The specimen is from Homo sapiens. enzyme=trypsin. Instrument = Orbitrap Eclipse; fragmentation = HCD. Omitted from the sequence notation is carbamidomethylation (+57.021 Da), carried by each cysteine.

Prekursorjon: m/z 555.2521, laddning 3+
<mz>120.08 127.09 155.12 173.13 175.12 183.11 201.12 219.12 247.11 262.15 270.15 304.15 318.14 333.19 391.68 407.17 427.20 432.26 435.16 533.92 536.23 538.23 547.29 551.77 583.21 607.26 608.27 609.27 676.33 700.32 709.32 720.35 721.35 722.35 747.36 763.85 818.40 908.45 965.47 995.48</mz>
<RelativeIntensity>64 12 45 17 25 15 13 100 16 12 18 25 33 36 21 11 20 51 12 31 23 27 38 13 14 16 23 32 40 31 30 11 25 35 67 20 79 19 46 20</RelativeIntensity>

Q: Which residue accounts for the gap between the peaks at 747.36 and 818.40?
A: The spacing comes out at 71.04. That corresponds to alanine (A), residue mass 71.04.

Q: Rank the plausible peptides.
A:
#1 M(+15.99)VEEGHFAAEDVASR (99%)

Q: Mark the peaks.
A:
immonium F	120.08
y1	175.12
b2-64	183.11
a2	219.12
b2	247.11
y2	262.15
y3	333.19
y4	432.26
prec-64^3	533.92
y5	547.29
y10^2	551.77
y6	676.33
y13-18^2	700.32
y13^2	709.32
y7	747.36
y8	818.40
y9	965.47